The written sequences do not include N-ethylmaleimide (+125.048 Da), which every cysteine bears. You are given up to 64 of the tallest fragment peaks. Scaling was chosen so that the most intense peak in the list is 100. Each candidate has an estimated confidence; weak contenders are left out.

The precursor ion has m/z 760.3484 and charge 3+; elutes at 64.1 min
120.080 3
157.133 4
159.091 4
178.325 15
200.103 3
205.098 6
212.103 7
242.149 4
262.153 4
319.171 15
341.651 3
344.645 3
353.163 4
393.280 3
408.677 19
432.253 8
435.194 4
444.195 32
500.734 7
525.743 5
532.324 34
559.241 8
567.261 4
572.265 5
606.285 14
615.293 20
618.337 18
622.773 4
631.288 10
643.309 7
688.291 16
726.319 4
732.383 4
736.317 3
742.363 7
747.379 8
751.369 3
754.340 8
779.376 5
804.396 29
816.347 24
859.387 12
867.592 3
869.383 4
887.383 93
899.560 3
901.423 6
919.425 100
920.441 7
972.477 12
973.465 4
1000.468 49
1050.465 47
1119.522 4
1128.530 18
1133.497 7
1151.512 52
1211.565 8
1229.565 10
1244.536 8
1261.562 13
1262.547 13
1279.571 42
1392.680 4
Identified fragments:
262.153: y2
319.171: y3
432.253: y4
618.337: y5
747.379: y6
804.396: y7
919.425: y8
1050.465: y9
525.743: y9 2+
1151.512: y10
1279.571: y11
1392.680: y12
559.241: b5
688.291: b6
344.645: b6 2+
816.347: b7
408.677: b7 2+
887.383: b8
444.195: b8 2+
1000.468: b9
500.734: b9 2+
1128.530: b10
1229.565: b11
615.293: b11 2+
901.423: y8-H2O
1133.497: y10-H2O
567.261: y10-H2O 2+
1261.562: y11-H2O
1262.547: y11-NH3
631.288: y11-H2O 2+
869.383: b8-H2O
435.194: b8-H2O 2+
1211.565: b11-H2O
606.285: b11-H2O 2+
859.387: a8
972.477: a9
754.340: precursor-H2O 3+
200.103: internal QA
242.149: internal IQ
159.091: Imm-W
Assignment: DRTDAEQAIQTMN(+0.98)GEWLGSR
Estimated confidence: 99%
Chemical formula: C93H147N29O36S | Monoisotopic mass: 2278.0284 Da | Mass error: -2.2 ppm | Intensity explained: 84% | Measured neutral mass: 2278.023 Da | Residues whose order the peaks leave open: D1-A5, S19-R20

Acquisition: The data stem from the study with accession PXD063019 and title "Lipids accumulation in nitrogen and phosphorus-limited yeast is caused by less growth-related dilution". The study's record names Yarrowia lipolytica and Rhodotorula toruloides. The proteins had been digested by trypsin. The peptide ions were fragmented by HCD.